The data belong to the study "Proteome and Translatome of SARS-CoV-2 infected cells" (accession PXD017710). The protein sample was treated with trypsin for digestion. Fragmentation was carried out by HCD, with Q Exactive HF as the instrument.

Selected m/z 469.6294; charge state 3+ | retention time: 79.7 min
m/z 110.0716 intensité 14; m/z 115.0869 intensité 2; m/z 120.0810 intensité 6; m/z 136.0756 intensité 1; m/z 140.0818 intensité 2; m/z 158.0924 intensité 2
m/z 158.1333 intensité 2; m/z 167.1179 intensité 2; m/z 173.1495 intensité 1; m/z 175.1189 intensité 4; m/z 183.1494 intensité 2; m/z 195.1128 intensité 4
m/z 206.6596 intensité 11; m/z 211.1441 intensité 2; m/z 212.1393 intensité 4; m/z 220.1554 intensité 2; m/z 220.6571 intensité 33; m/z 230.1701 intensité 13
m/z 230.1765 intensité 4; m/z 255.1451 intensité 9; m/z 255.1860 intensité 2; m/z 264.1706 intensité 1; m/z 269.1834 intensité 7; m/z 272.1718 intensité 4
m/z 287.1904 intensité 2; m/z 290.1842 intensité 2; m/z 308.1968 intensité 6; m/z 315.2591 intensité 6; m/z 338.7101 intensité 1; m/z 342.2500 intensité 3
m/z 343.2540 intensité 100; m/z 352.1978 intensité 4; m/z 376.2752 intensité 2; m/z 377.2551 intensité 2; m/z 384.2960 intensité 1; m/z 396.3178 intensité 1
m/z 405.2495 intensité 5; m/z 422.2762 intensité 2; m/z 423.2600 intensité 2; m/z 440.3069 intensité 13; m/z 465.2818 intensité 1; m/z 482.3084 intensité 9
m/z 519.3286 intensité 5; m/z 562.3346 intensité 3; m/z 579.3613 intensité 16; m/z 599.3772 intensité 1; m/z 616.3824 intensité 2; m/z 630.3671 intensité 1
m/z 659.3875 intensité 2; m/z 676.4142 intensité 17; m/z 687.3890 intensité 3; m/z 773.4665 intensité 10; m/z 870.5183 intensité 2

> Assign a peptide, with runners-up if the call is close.
[TMT6plex]-LPPPPPPPLPR 99%

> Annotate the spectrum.
158.0924 y1-NH3, 167.1179 internal-PP-CO, 175.1189 y1, 183.1494 internal-PL-CO, 195.1128 internal-PP, 211.1441 internal-PL, 230.1701 cleaved tag, 255.1451 y2-NH3, 272.1718 y2, 290.1842 y5²⁺, 308.1968 internal-PPL, 315.2591 a1, 338.7101 y6²⁺, 343.2540 b1, 405.2495 internal-PPPL, 440.3069 b2, 465.2818 y4-NH3, 482.3084 y4, 562.3346 y5-NH3, 579.3613 y5, 659.3875 y6-NH3, 676.4142 y6, 773.4665 y7, 870.5183 y8

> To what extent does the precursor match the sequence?
Theoretical m/z 469.6289; mass error +1.1 ppm.

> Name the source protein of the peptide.
RNA-binding protein 15 (RBM15, Q96T37), residues 315 to 325.

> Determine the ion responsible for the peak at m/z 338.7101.
For m/z 338.7101, the assignment is y6²⁺: the last 6 residues (PPPLPR), charge 2+.

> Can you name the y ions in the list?
y1, y2, y4, y5, y6, y7 and y8.